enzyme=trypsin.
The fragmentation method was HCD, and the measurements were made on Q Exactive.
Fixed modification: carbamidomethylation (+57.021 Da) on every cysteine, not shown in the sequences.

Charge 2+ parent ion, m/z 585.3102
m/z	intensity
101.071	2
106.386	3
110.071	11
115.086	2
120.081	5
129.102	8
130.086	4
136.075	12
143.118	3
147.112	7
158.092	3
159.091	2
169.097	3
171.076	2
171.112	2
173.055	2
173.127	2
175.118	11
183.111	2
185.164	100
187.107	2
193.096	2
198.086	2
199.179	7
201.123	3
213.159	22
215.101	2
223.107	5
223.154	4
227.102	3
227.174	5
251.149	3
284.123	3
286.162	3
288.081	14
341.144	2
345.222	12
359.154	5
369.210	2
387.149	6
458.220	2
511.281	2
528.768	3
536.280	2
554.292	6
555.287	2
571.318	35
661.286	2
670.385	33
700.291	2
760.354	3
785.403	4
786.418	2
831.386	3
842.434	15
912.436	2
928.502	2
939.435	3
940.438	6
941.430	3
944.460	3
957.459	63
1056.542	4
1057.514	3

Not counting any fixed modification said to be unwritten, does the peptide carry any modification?
Yes, namely deamidation on N3.

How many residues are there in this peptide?
11 amino acid residues.

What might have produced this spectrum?
IVN[+0.9840]GDVPEGLR (very high)

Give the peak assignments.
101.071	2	?
106.386	3	?
110.071	11	?
115.086	2	?
120.081	5	?
129.102	8	?
130.086	4	?
136.075	12	?
143.118	3	internal GL-CO
147.112	7	?
158.092	3	y1-NH3
159.091	2	?
169.097	3	?
171.076	2	?
171.112	2	internal GL
173.055	2	internal N[+0.9840]G
173.127	2	?
175.118	11	y1
183.111	2	?
185.164	100	a2
187.107	2	internal VN[+0.9840]-CO
193.096	2	?
198.086	2	?
199.179	7	?
201.123	3	?
213.159	22	b2
215.101	2	internal VN[+0.9840]
223.107	5	?
223.154	4	?
227.102	3	internal PE
227.174	5	?
251.149	3	?
284.123	3	internal PEG
286.162	3	y5 2+
288.081	14	internal N[+0.9840]GD
341.144	2	?
345.222	12	y3
359.154	5	?
369.210	2	?
387.149	6	internal VN[+0.9840]GD
458.220	2	?
511.281	2	?
528.768	3	y10 2+
536.280	2	?
554.292	6	y5-NH3
555.287	2	?
571.318	35	y5
661.286	2	?
670.385	33	y6
700.291	2	?
760.354	3	?
785.403	4	?
786.418	2	?
831.386	3	?
842.434	15	y8
912.436	2	?
928.502	2	?
939.435	3	?
940.438	6	y9-NH3
941.430	3	?
944.460	3	?
957.459	63	y9
1056.542	4	?
1057.514	3	?

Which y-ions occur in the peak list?
y1, y3, y5, y6, y8, y9 and y10.